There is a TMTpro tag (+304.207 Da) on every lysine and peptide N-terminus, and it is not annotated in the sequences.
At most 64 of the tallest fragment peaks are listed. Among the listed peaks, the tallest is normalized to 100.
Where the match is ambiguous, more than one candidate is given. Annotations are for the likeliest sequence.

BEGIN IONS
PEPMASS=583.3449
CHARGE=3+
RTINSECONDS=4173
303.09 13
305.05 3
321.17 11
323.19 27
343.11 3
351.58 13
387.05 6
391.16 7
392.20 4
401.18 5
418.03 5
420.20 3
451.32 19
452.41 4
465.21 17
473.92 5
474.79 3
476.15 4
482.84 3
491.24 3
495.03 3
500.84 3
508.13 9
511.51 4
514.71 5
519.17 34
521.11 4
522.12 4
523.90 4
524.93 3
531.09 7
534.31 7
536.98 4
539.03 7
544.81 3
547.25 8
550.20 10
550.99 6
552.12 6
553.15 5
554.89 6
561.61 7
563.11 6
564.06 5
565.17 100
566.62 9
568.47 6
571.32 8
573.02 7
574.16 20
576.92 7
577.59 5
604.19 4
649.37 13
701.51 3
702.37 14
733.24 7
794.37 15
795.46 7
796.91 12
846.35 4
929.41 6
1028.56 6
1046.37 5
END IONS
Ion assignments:
ion	m/z
y_3^2	351.58
y_1	451.32
y_1 M+1	452.41
b_6-H2O^2	465.21
y_6^2	508.13
y_2	565.17
b_3	604.19
b_9^2	649.37
y_3	702.37
b_4	733.24
b_5	846.35
b_7	1046.37
Best candidate: GLEEITVHNK
ID confidence: confident, 99%
Share of listed intensity explained: 36%
Cleavages seen: 6 of 9
Observed mass: 1747.013 Da

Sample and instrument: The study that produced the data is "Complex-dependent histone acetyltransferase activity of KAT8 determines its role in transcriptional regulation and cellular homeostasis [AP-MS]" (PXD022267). The sample is from Homo sapiens. The study examines how the acetyltransferase KAT8 acts within the NSL and MSL complexes in human cells. For this interactome part, FLAG-tagged NSL complex members (KANSL2, KANSL3, KAT8) were immunoprecipitated from THP-1 cells and compared with parental THP-1 cells, four replicates each, multiplexed with TMTpro. Sample conditions: strain: THP-1; material: cells, anti-FLAG immunoprecipitate; treatment: anti-FLAG pull-down; mixed bait: parental, FLAG-KANSL2, FLAG-KANSL3, FLAG-KAT8. Proteins were subjected to digestion with trypsin. Fragment spectra were generated by CID and measured on Orbitrap Fusion Lumos. The fragment scans are low resolution (about ±0.5 m/z).